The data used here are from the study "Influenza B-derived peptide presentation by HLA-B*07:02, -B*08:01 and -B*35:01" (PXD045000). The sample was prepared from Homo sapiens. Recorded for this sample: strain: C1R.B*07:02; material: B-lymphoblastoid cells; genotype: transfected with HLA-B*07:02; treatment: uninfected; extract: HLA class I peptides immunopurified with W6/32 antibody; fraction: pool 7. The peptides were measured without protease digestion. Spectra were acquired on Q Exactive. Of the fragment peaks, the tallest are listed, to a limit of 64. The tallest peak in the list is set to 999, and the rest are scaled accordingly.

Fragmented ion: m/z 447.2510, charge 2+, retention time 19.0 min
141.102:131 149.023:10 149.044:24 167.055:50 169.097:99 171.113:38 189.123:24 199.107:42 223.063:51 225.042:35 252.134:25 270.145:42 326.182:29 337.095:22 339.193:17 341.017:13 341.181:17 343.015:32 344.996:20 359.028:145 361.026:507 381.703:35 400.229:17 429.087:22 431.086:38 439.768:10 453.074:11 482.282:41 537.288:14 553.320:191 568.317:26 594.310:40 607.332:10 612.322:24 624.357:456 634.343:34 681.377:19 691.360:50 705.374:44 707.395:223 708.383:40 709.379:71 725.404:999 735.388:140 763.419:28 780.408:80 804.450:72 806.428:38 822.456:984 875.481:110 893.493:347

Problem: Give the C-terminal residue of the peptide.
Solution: L/I = leucine or isoleucine.

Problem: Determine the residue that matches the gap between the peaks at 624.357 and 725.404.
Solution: That is a gap of 101.047, so it matches threonine (T) (residue mass 101.048).

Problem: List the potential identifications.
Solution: APTAARHGL
Certainty: firm, 99%

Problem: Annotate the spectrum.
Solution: a2 at 141.102; b2 at 169.097; y2-H2O at 171.113; y2 at 189.123; internal PT at 199.107; b3-H2O at 252.134; b3 at 270.145; y3 at 326.182; b4 at 341.181; b8++ at 381.703; internal TAAR at 400.229; y4 at 482.282; y5 at 553.320; b6 at 568.317; y6-NH3 at 607.332; y6 at 624.357; internal PTAARH at 634.343; b7 at 705.374; y7-H2O at 707.395; y7-NH3 at 708.383; y7 at 725.404; y8-H2O at 804.450; y8 at 822.456; p at 893.493